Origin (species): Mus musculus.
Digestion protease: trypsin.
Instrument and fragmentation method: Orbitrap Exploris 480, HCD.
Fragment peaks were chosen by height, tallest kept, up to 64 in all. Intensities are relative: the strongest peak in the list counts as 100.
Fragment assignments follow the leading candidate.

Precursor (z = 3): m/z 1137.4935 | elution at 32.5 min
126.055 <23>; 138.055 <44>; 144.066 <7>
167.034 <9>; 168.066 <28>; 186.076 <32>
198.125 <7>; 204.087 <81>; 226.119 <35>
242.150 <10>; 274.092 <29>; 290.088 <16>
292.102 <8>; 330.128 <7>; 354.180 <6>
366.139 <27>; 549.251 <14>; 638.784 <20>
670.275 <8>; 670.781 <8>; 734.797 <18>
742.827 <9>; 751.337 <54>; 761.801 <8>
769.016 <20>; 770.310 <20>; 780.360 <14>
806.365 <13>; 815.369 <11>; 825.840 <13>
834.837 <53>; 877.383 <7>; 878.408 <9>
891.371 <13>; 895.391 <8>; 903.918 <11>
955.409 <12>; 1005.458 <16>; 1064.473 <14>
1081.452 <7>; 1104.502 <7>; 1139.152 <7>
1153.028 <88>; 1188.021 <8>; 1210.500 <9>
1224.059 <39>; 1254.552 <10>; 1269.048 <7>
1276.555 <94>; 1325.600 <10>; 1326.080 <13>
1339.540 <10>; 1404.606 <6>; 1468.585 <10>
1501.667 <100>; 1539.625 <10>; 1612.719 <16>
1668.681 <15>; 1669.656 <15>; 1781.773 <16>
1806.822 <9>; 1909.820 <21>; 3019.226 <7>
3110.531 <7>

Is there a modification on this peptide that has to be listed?
Yes; deamidation on N8.

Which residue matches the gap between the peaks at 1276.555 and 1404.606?
Difference 128.051, in line with glutamine (Q) (residue mass 128.059).

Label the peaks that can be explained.
y5 at 549.251 | y8 +ESI at 878.408 | y10 +GE at 1064.473 | y12 +PD at 1276.555 | y12^2 at 638.784 | y13 +Q at 1404.606 | y14 +P at 1501.667 | y14^2 at 751.337 | y15^2 +Q at 815.369 | b2 +LQ at 242.150 | b7 at 780.360 | b8 +N(deam) at 895.391 | b10 +GE at 1081.452 | b11 +E at 1210.500 | b12 +E at 1339.540 | b12^2 at 670.275 | b13 +E at 1468.585 | b13^2 at 734.797 | b14 +A at 1539.625 | b14^2 at 770.310 | b15 +E at 1668.681 | b15^2 at 834.837 | b16 +I at 1781.773 | b16^2 at 891.371 | b17 +Q at 1909.820 | b17^2 at 955.409 | y14-17^2 at 742.827 | y15-17 at 1612.719 | y15-18^2 at 806.365 | b8-18 at 877.383 | b14-17^2 at 761.801 | b15-18^2 at 825.840 | internal-QP-28 at 198.125 | internal-QP at 226.119 | internal-EEA at 330.128 | internal-QPQ at 354.180 | b12^2 M+1 at 670.781

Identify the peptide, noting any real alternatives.
* LQGEHSQN(deam)GEEEEAEIQPQPDGEESISDAEK - very high, 98%

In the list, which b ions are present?
b2, b7, b8, b10, b11, b12, b13, b14, b15, b16 and b17.

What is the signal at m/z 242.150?
Assignment for m/z 242.150: b2, i.e. the first 2 residues (LQ), charge 1+.

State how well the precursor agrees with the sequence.
The calculated m/z is 1137.4924, so the error is +1.0 ppm.

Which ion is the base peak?
The peak at m/z 1501.667 belongs to y14, i.e. the last 14 residues (PQPDGEESISDAEK), charge 1+.